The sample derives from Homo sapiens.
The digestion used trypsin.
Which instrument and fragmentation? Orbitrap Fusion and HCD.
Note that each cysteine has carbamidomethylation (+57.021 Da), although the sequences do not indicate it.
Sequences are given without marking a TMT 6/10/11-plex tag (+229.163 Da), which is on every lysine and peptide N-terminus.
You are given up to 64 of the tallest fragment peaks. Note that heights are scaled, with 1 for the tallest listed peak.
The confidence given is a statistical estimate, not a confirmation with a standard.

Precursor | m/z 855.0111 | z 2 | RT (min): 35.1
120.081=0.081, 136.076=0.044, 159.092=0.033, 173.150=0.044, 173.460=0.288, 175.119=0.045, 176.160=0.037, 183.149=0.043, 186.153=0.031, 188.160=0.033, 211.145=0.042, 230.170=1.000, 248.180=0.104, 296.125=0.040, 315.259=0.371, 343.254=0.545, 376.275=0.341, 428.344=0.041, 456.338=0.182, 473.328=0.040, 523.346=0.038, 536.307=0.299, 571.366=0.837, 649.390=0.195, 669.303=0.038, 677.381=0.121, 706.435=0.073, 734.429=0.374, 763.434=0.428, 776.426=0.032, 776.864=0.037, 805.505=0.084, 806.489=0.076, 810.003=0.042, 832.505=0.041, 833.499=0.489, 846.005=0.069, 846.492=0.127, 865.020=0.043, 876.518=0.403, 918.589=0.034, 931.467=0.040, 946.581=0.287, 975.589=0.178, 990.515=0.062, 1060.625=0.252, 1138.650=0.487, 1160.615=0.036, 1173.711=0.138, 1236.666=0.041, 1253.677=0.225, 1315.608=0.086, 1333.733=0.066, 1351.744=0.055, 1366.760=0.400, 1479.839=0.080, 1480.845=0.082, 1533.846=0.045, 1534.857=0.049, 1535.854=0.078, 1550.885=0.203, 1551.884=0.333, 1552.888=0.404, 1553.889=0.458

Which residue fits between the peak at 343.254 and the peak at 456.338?
The match is leucine or isoleucine (L/I): gap 113.084, residue mass 113.084.

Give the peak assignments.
{"Y immonium": 136.076, "tag ion": 230.170, "a1+": 315.259, "b1+": 343.254, "y1+": 376.275, "a2+": 428.344, "b2+": 456.338, "y2+": 536.307, "b3+": 571.366, "y3+": 649.390, "a4+": 706.435, "b4+": 734.429, "y4+": 763.434, "a5+": 805.505, "b5+": 833.499, "parent-H2O++": 846.005, "parent-NH3++": 846.492, "y5+": 876.518, "a6+": 918.589, "b6+": 946.581, "y6+": 975.589, "b7+": 1060.625, "y7+": 1138.650, "b8+": 1173.711, "y8+": 1253.677, "b9+": 1333.733, "y9+": 1366.760}

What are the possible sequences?
ILDYVINLCK
ID confidence: confident

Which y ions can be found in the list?
y1, y2, y3, y4, y5, y6, y7, y8 and y9.

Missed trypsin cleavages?
Count: 0.

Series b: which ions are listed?
b1, b2, b3, b4, b5, b6, b7, b8 and b9.

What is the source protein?
F-box only protein 36 (FBXO36, Q8NEA4), residues 79 to 88.